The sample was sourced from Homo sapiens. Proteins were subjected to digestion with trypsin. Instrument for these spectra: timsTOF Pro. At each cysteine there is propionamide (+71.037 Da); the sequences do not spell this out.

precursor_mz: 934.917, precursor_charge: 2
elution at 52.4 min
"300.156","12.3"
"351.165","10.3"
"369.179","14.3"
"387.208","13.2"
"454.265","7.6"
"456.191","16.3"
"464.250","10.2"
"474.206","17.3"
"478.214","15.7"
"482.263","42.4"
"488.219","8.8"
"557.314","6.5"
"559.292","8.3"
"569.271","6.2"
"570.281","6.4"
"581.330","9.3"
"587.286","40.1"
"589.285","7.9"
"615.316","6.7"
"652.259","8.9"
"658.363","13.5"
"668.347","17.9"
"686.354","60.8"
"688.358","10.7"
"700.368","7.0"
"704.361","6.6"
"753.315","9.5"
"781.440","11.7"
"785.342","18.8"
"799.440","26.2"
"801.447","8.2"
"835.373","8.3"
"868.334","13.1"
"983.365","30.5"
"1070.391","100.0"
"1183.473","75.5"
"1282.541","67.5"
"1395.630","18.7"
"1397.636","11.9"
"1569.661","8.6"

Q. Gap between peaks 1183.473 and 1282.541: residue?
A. For a gap of 99.068, the match is valine (V), with residue mass 99.068.

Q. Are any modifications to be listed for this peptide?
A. No reportable modification.

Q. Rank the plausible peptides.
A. EAVCIVLSDDTCSDEK
Posterior probability: 99%

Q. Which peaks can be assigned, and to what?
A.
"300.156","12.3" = b3
"351.165","10.3" = n/a
"369.179","14.3" = n/a
"387.208","13.2" = int. VCI
"454.265","7.6" = n/a
"456.191","16.3" = b4-H2O
"464.250","10.2" = n/a
"474.206","17.3" = b4
"478.214","15.7" = y4
"482.263","42.4" = n/a
"488.219","8.8" = n/a
"557.314","6.5" = n/a
"559.292","8.3" = a5
"569.271","6.2" = b5-H2O
"570.281","6.4" = n/a
"581.330","9.3" = n/a
"587.286","40.1" = b5
"589.285","7.9" = n/a
"615.316","6.7" = n/a
"652.259","8.9" = y5
"658.363","13.5" = a6
"668.347","17.9" = b6-H2O
"686.354","60.8" = b6
"688.358","10.7" = n/a
"700.368","7.0" = n/a
"704.361","6.6" = n/a
"753.315","9.5" = y6
"781.440","11.7" = b7-H2O
"785.342","18.8" = y13^2+
"799.440","26.2" = b7
"801.447","8.2" = n/a
"835.373","8.3" = n/a
"868.334","13.1" = y7
"983.365","30.5" = y8
"1070.391","100.0" = y9
"1183.473","75.5" = y10
"1282.541","67.5" = y11
"1395.630","18.7" = y12
"1397.636","11.9" = n/a
"1569.661","8.6" = y13

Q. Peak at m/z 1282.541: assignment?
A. At m/z 1282.541: y11, corresponding to the last 11 residues (VLSDDTCSDEK), charge 1+.